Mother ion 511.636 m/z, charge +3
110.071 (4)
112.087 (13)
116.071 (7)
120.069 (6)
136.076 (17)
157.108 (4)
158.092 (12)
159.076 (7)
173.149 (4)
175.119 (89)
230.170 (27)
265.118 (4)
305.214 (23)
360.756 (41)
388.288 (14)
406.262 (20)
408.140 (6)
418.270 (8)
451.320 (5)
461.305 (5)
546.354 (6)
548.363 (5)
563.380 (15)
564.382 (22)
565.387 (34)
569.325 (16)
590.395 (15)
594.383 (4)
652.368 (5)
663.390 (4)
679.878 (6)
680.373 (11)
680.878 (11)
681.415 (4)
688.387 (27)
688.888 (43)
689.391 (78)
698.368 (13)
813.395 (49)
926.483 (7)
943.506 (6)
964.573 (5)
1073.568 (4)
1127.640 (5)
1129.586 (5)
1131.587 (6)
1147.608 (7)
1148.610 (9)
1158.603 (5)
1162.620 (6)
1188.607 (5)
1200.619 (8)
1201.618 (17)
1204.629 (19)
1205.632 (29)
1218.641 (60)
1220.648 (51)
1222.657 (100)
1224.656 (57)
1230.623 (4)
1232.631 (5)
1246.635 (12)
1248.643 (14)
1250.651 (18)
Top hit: (tmtpro)-TYEDLK(tmtpro)R
Confidence: 0.99
PTMs: a TMTpro tag on the N-terminus and a TMTpro tag on K6 | Elemental formula: C56[13C]14H115N13[15N]4O20 | Matched intensity: 30% | Bonds covered: 6 of 6 | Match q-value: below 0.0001 | Organism: Homo sapiens | Residues the ladder does not order: none
Explained peaks:
- 175.119: y1
- 813.395: b4
- 360.756: y3++
- 305.214: whole tag
- 406.262: b1
- 136.076: immonium Y
- 569.325: b2
- 590.395: y2-NH3
- 698.368: b3
- 112.087: immonium R-NH3
- 158.092: y1-NH3
- 418.270: y4++
- 926.483: b5
- 408.140: int. YED
- 964.573: y5
- 1127.640: y6
- 157.108: y1-H2O

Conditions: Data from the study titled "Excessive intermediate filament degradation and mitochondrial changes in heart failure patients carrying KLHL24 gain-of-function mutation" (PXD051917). The sample was obtained from Homo sapiens. Digestion of the proteins employed trypsin. Fragment spectra were generated by HCD and measured on Orbitrap Exploris 480.